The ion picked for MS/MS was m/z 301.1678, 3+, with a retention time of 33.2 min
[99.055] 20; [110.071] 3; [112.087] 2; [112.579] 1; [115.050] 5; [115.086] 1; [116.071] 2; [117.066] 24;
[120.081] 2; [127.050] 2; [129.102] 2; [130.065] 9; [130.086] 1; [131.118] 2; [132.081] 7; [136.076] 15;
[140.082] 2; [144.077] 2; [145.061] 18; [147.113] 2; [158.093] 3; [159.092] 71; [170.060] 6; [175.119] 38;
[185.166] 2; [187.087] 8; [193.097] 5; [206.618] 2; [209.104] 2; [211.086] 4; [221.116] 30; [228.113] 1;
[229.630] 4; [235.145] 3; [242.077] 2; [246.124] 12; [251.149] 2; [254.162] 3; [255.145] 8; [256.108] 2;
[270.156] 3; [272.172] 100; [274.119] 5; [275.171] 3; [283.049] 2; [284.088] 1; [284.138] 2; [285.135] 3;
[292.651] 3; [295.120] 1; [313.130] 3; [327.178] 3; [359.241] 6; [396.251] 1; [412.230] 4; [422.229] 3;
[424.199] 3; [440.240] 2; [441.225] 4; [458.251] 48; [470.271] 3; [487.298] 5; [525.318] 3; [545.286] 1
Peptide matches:
1) GGYVLHAGK 90%
Modified residues: none
Monoisotopic mass: 900.4818 Da
Error: -0.2 ppm
Bond coverage: 5 of 8
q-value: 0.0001
Protein match: Alanine--tRNA ligase, cytoplasmic (P21894)
Position in protein: 570-578
Protein's organism: Bombyx mori
Measured neutral mass: 900.482 Da
Order not shown by the fragments: Y3-V4, A7-G8
Explained peaks:
110.071 immonium H
115.050 b2
129.102 y1-H2O
130.086 y1-NH3
136.076 immonium Y
147.113 y1
206.618 y4^2
275.171 y3
412.230 y4
525.318 y5

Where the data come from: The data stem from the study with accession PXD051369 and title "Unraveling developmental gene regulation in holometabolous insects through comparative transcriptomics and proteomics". Sample source (organism): Bombyx mori. Conditions of this sample: material: whole animal; time: egg, freshly laid (white); stage: egg. Protein digestion was performed with trypsin. The measurements used Orbitrap Exploris 480 as the mass spectrometer and HCD for fragmentation.